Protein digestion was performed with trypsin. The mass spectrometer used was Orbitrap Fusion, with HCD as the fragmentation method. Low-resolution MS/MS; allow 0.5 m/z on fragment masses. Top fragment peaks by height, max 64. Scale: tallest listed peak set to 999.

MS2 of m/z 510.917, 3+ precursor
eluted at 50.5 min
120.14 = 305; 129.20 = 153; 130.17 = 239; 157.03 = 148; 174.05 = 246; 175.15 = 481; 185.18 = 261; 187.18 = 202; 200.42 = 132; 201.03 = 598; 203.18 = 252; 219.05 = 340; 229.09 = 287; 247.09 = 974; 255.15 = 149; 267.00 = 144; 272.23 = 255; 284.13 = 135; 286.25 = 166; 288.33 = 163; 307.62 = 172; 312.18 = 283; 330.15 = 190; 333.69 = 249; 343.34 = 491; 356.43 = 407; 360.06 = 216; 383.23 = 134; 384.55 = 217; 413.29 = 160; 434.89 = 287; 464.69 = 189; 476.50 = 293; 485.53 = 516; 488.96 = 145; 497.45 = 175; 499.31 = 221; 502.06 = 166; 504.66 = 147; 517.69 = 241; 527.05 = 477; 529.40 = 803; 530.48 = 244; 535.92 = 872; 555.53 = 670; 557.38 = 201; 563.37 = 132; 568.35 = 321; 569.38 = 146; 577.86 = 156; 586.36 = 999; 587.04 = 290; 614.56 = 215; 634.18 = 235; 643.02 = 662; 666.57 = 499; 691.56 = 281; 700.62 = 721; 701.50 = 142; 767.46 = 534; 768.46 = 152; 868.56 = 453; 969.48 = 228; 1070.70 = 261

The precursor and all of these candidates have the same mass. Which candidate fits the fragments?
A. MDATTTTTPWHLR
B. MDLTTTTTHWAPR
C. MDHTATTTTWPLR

Option B. Looking at matched b and y ions, we get 5 for A, 20 for B and 8 for C.

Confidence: 0.99
Labelled peaks: 586.36 y10 2+, 247.09 b2, 535.92 y9 2+, 529.40 y4, 700.62 y12 2+, 643.02 y11 2+, 767.46 y6, 485.53 y8 2+, 666.57 y5, 343.34 y3, 175.15 y1, 868.56 y7, 219.05 a2, 476.50 y8-H2O 2+, 434.89 y7 2+, 229.09 b2-H2O, 691.56 y12-H2O 2+, 1070.70 y9, 272.23 y2, 530.48 y4 isotope, 969.48 y8, 384.55 y6 2+, 502.06 b9 2+, 768.46 y6 isotope